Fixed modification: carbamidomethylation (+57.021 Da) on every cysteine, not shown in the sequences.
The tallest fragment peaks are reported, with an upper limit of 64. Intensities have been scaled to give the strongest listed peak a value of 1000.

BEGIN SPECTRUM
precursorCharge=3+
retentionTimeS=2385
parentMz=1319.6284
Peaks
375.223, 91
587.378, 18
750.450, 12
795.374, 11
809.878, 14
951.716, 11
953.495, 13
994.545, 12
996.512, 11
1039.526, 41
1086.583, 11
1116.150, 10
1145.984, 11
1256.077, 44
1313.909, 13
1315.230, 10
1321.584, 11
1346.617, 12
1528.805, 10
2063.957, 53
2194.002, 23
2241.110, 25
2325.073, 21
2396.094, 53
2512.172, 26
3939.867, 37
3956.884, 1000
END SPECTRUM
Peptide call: TNVVDSATNSHNYDVVYSSTGIANPVSGNNEYLVDIK
P(correct): 0.60
Matched peaks:
3956.884 precursor+
375.223 y3+
2396.094 b23+
1039.526 y20++
2241.110 y21+
2325.073 b22+
587.378 y5+

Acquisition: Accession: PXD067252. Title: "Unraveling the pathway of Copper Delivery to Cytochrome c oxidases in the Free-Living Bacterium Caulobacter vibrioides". The sample was obtained from Caulobacter vibrioides NA1000. Conditions of this sample: strain: NA1000; material: whole cells. The proteins were cleaved with trypsin. Instrument = timsTOF Pro.